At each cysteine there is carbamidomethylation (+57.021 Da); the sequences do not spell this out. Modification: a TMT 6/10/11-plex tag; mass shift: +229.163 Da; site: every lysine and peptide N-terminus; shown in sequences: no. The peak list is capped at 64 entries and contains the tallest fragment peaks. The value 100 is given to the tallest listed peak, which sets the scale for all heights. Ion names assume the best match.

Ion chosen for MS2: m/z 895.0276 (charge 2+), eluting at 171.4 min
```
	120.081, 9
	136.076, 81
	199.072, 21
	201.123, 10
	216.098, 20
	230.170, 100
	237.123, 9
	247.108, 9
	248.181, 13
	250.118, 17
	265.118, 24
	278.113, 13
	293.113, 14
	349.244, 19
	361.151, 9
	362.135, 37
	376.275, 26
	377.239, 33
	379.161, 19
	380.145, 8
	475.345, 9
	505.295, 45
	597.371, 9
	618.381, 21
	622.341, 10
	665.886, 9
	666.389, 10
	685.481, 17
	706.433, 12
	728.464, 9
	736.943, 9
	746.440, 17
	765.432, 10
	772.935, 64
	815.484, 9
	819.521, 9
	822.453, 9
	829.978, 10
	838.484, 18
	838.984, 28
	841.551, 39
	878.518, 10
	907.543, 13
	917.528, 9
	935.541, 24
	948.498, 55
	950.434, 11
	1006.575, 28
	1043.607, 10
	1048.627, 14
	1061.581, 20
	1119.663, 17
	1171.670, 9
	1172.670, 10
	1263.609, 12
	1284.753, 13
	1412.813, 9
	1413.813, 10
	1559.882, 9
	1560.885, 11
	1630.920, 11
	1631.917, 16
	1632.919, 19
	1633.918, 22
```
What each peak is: 728.464 [y6], 841.551 [y7], 1043.607 [y9], 1171.670 [y10], 1284.753 [y11], 1412.813 [y12], 377.239 [b1], 505.295 [b2], 618.381 [b3], 746.440 [b4], 948.498 [b6], 1061.581 [b7], 665.886 [b9²⁺], 772.935 [b11²⁺], 597.371 [y5-H2O], 349.244 [a1], 120.081 [F immonium], 230.170 [cleaved tag], 666.389 [b9²⁺ isotope], 1172.670 [y10 isotope], 1413.813 [y12 isotope]
Top candidate: FQLQSDLLRVDII
Posterior probability: 99%
Modified residues: only the fixed ones
Precursor mass error: +3.3 ppm
Matched intensity: 42%
Backbone bonds with an ion: 8 of 12
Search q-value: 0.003
From protein: Galactose mutarotase (GALM, Q96C23)
Neutral mass: 1788.041 Da
Termini: one end was not made by the enzyme
Stretches of unproven order: S5-D6, L8-R9, V10-D11

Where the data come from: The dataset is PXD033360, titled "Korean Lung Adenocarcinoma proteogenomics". Derived from Homo sapiens. Conditions of this sample: material: lung tissue; clinical group: never-smoker lung adenocarcinoma without EGFR or ALK alteration; extract: tryptic peptides, high-pH reversed-phase fraction, global proteome; fraction: 10. Cleavage enzyme: trypsin. MS/MS on Q Exactive, fragmentation by HCD.